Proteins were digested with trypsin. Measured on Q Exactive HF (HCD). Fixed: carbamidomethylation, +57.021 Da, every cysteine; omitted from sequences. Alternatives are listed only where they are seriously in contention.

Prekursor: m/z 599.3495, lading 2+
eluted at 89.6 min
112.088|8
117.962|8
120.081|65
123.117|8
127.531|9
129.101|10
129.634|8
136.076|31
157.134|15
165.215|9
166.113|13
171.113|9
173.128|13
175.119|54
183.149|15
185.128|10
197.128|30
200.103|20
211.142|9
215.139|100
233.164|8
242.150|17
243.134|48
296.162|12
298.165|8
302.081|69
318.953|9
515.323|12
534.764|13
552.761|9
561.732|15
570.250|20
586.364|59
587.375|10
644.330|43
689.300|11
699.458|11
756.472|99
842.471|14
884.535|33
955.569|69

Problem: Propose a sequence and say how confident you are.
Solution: EIAQGIANLIR, 0.99

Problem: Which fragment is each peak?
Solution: 215.139 is a2; 756.472 is y7; 955.569 is y9; 586.364 is y5; 175.119 is y1; 243.134 is b2; 884.535 is y8; 200.103 is int. AQ; 242.150 is int. GIA; 157.134 is int. IA-CO; 296.162 is b3-H2O; 515.323 is y4; 699.458 is y6; 185.128 is int. IA; 171.113 is int. GI; 112.088 is R-NH3 immonium

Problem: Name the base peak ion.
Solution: m/z 215.139 is a2: the first 2 residues (EI), charge 1+, minus CO.

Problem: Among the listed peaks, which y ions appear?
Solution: y1, y4, y5, y6, y7, y8 and y9.

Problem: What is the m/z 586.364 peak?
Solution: For m/z 586.364, the assignment is y5: the last 5 residues (ANLIR), charge 1+.

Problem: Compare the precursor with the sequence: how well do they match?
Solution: Against the calculated m/z of 599.3511, the error is -2.7 ppm.